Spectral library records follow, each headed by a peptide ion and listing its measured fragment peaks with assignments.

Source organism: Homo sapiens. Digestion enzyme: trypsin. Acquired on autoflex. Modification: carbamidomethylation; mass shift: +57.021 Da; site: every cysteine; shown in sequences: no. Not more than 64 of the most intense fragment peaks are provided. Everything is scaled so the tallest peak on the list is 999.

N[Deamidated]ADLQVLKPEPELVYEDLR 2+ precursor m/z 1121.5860
[
[288.199,194] "y2",
[302.094,219] "b3",
[326.250,219],
[330.132,201],
[332.196,283],
[354.219,315],
[379.163,203],
[403.227,221] "y3",
[543.238,438] "b5",
[554.275,276],
[555.312,212],
[556.343,246],
[570.332,223],
[578.321,214],
[596.309,217],
[627.223,240],
[640.369,223],
[642.310,999] "b6",
[657.328,251],
[687.273,203],
[704.285,242],
[716.842,210],
[735.065,374],
[744.389,201] "y12 2+",
[755.385,538] "b7",
[763.326,242],
[770.347,287],
[794.387,303] "y6",
[818.373,258],
[834.450,212],
[837.438,255],
[846.966,244],
[850.988,324],
[852.480,244],
[855.905,290],
[878.395,265],
[885.878,217],
[903.465,214],
[931.453,228],
[944.489,221],
[965.457,518],
[992.562,196],
[1014.964,230],
[1016.955,212],
[1022.457,201],
[1044.871,383],
[1064.056,212] "y18 2+",
[1072.409,208],
[1096.056,192],
[1099.074,452],
[1112.544,262],
[1114.060,221],
[1114.529,310],
[1123.527,312],
[1123.945,244],
[1123.970,198],
[1123.992,203],
[1124.050,301],
[1125.235,269],
[1133.565,260] "y9",
[1215.261,297],
[1314.648,246],
[1359.685,203] "y11",
[1487.789,545] "y12"
]
Probability correct: 99%